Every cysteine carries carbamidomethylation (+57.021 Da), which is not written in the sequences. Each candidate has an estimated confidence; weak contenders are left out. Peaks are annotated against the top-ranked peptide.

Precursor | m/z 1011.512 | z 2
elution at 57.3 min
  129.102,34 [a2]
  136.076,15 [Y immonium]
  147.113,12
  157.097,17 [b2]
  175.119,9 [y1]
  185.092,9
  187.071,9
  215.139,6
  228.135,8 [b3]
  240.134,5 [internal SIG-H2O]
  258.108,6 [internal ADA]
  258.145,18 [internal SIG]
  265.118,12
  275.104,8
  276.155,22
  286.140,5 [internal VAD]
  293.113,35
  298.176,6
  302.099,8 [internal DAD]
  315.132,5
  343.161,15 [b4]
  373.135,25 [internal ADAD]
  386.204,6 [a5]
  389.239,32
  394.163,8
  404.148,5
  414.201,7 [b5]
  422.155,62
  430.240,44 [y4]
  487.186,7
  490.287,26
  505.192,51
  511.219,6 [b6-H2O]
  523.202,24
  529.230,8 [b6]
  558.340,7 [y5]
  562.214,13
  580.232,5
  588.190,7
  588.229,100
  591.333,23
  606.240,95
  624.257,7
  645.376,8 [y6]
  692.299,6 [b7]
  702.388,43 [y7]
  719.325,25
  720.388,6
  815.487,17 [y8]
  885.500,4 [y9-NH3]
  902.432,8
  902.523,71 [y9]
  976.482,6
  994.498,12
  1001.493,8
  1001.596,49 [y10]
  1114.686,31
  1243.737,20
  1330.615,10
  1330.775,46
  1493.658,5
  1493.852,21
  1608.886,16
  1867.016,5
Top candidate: GVADADYSELVSIGSKPSAR
Assignment confidence: 99%
PTMs: none; Backbone bonds with an ion: 14 of 19

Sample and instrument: Species sampled: Homo sapiens. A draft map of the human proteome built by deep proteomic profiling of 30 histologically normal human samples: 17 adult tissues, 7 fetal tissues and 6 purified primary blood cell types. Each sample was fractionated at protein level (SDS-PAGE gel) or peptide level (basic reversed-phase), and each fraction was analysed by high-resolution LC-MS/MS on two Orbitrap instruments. Recorded for this sample: clinical group: histologically normal; time: fetal; material: gut; extract: basic reversed-phase peptide fractionation; method: basic reversed-phase fractionation, LTQ Orbitrap Elite; fraction: 10. Fragment ions were generated by HCD.